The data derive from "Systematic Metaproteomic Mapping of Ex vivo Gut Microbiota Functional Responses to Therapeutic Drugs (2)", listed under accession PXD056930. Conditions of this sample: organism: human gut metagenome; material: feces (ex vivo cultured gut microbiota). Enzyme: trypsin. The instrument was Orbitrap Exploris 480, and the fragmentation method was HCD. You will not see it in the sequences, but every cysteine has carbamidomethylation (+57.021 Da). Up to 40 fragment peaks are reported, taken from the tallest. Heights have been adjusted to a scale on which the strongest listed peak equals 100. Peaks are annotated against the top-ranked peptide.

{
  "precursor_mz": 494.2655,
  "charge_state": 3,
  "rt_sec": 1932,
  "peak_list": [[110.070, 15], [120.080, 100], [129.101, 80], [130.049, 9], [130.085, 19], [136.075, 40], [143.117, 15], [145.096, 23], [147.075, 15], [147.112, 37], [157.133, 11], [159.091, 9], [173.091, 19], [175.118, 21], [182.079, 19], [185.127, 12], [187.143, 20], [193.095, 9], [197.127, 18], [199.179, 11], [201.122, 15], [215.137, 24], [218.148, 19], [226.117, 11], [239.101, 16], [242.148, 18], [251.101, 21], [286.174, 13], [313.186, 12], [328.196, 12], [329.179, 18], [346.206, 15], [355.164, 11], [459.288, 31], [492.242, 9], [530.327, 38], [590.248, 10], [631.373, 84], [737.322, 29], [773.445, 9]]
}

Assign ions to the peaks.
mz,ion
147.112,y1
218.148,y2
346.206,y3
459.288,y4
530.327,y5
631.373,y6
737.322,b6
129.101,y1-18
130.085,y1-17
201.122,y2-17
328.196,y3-18
329.179,y3-17
145.096,internal-TA-28
157.133,internal-AL-28
173.091,internal-TA
185.127,internal-AL
187.143,internal-IT-28
197.127,internal-IT-18
215.137,internal-IT
242.148,internal-LQ
286.174,internal-ITA
313.186,internal-ALQ
492.242,internal-KSEF
120.080,immonium F

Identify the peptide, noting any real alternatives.
MNKSEFITALQAK [99%]

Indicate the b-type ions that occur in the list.
b6.

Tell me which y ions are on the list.
y1, y2, y3, y4, y5 and y6.

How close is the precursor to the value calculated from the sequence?
Computed m/z 494.2658, giving -0.6 ppm error.

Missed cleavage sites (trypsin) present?
1 altogether: after K3.